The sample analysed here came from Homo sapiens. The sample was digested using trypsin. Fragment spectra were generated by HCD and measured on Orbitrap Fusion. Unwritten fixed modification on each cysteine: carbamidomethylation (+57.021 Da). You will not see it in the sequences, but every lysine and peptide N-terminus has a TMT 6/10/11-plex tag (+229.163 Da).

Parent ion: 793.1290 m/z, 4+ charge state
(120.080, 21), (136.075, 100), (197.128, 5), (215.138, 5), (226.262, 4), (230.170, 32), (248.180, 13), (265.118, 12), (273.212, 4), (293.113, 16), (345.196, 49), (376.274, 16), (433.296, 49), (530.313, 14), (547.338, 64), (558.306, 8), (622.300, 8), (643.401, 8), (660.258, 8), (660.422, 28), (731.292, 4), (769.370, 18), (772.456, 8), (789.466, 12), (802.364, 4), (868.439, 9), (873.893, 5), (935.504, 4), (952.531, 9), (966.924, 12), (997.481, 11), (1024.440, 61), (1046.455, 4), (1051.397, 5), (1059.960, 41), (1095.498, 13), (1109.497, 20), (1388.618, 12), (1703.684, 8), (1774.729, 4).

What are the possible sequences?
N[Deamidated]GYGFVEFEDSRDADDAVYELNGK (very strong)

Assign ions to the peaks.
immonium F	120.08
immonium Y	136.08
intact tag	230.17
internal YE-28	265.12
internal YE	293.11
b1	345.20
y1	376.27
y2	433.30
y3-17	530.31
y3	547.34
b4	622.30
y4-17	643.40
y4	660.42
b5	769.37
y5	789.47
b6	868.44
b13^2	873.89
y6-17	935.50
y6	952.53
b15^2	966.92
b7	997.48
b16^2	1024.44
b17^2	1059.96
b18^2	1109.50
b10	1388.62